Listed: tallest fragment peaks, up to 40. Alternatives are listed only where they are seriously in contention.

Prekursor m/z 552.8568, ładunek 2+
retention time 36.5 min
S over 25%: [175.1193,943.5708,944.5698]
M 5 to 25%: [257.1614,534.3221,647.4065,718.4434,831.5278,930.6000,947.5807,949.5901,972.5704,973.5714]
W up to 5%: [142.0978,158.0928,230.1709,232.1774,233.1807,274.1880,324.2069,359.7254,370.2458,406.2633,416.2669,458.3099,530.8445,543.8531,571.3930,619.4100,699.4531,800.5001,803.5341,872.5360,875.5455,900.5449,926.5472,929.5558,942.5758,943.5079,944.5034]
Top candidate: [TMTpro]-TQIAIVR, very strong, 99%
Explained intensity: 31%
Bonds covered: 6 of 6
Precursor neutral mass: 1103.699 Da
Explained peaks: 175.1193 is y1 | 274.1880 is y2 | 458.3099 is y4 | 571.3930 is y5 | 699.4531 is y6 | 406.2633 is b1 | 534.3221 is b2 | 647.4065 is b3 | 718.4434 is b4 | 831.5278 is b5 | 930.6000 is b6 | 158.0928 is y1-NH3 | 257.1614 is y2-NH3 | 370.2458 is y3-NH3 | 619.4100 is a3 | 803.5341 is a5 | 543.8531 is parent-H2O²⁺

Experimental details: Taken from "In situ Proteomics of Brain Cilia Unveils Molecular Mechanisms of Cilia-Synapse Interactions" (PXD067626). The sample was sourced from Mus musculus. Conditions of this sample: extract: streptavidin-enriched biotinylated proteins; fraction: fraction 8. Peptides were generated by digestion with trypsin. Fragmentation technique: HCD.